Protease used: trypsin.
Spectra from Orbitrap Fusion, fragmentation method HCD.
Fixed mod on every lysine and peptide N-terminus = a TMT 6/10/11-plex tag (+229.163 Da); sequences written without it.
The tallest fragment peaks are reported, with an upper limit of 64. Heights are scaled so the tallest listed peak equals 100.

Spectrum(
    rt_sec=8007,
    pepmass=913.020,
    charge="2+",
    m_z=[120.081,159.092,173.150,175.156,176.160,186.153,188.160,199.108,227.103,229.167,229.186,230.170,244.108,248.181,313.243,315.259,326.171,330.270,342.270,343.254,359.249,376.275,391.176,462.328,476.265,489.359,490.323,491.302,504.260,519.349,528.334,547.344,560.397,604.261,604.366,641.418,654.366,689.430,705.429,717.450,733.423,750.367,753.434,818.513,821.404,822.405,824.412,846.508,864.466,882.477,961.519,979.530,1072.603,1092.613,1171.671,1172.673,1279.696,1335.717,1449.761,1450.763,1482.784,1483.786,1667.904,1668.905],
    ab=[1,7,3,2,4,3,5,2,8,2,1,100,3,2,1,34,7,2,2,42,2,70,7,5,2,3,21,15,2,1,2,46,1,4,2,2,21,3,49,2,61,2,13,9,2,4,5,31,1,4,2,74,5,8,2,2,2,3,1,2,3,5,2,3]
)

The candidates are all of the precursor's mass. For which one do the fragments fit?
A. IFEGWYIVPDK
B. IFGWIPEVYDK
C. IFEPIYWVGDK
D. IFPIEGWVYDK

B
Compare the matched b and y ions: 7 for A, 17 for B, 7 for C and 11 for D.

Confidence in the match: 99%
Ions assigned: imm(F) = 120.08 | imm(W) = 159.09 | int PE-CO = 199.11 | int PE = 227.10 | intact tag = 230.17 | int GW = 244.11 | a1 = 315.26 | int PEV = 326.17 | b1 = 343.25 | y1-NH3 = 359.25 | y1 = 376.28 | int FGW = 391.18 | a2 = 462.33 | b2 = 490.32 | y2 = 491.30 | int FGWI = 504.26 | a3 = 519.35 | b3 = 547.34 | int PEVYD = 604.26 | y3 = 654.37 | a4 = 705.43 | b4 = 733.42 | y4 = 753.43 | a5 = 818.51 | b5 = 846.51 | y5-H2O = 864.47 | y5 = 882.48 | y6-H2O = 961.52 | y6 = 979.53 | b7 = 1072.60 | y7 = 1092.61 | b8 = 1171.67 | b8 isotope = 1172.67 | y9 = 1335.72 | b10 = 1449.76 | b10 isotope = 1450.76 | y10 = 1482.78 | y10 isotope = 1483.79